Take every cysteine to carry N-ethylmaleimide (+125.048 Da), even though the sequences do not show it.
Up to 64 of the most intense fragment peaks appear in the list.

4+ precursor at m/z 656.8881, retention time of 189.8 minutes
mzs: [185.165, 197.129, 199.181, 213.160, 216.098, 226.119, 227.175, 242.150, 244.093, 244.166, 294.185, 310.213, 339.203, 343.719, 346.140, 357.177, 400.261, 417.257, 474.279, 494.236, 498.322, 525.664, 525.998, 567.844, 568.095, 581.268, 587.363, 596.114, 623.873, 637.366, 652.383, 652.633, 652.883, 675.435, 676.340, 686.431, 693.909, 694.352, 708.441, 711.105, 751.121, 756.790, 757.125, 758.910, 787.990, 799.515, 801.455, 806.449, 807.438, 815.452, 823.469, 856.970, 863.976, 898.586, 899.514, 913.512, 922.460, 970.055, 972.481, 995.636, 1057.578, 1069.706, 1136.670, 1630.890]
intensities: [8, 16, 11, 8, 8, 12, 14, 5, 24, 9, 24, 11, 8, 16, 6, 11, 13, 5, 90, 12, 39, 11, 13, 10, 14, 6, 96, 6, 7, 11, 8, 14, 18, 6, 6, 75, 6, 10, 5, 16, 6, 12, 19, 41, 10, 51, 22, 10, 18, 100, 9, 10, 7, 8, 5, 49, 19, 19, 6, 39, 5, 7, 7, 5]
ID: NELHSLLDKPQLAGIPVLVLGNKR
Match confidence: 0.99
Lower-ranked matches: none
Modifications: none
Explained intensity: 89%
Backbone bonds with an ion: 17 of 23
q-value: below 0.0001
Species: Drosophila melanogaster
Neutral mass: 2623.523 Da
Annotation: internal-VL-CO at 185.17 | internal-PV at 197.13 | internal-LL-CO at 199.18 | internal-VL at 213.16 | a2 at 216.10 | internal-PQ at 226.12 | internal-LL at 227.18 | internal-QL at 242.15 | b2 at 244.09 | y5^2+ at 294.19 | internal-IPV at 310.21 | internal-PQL at 339.20 | y6^2+ at 343.72 | b3 at 357.18 | y7^2+ at 400.26 | y3 at 417.26 | y4 at 474.28 | b4 at 494.24 | y9^2+ at 498.32 | y15^3+ at 525.66 | y15^3+ iso1 at 526.00 | y21^4+ at 567.84 | y21^4+ iso1 at 568.10 | b5 at 581.27 | y5 at 587.36 | y22^4+ at 596.11 | precursor-H2O^4+ at 652.38 | precursor-NH3^4+ at 652.63 | precursor-NH3^4+ iso1 at 652.88 | y13^2+ at 675.44 | b6-H2O at 676.34 | y6 at 686.43 | b6 at 694.35 | y20^3+ at 711.11 | y21^3+ at 756.79 | y21^3+ iso1 at 757.13 | b14^2+ at 758.91 | y15^2+ at 787.99 | y7 at 799.52 | b15-H2O^2+ at 806.45 | b7 at 807.44 | b15^2+ at 815.45 | b16^2+ at 863.98 | y8 at 898.59 | b17^2+ at 913.51 | b8 at 922.46 | b18^2+ at 970.06 | y9 at 995.64

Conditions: The material is from Drosophila melanogaster. Sample conditions: strain: S2R+; material: cells; genotype: control knockdown (lacZ dsRNA). Protein digestion was performed with trypsin. The peptide ions were fragmented by HCD; the mass spectrometer was Q Exactive Plus.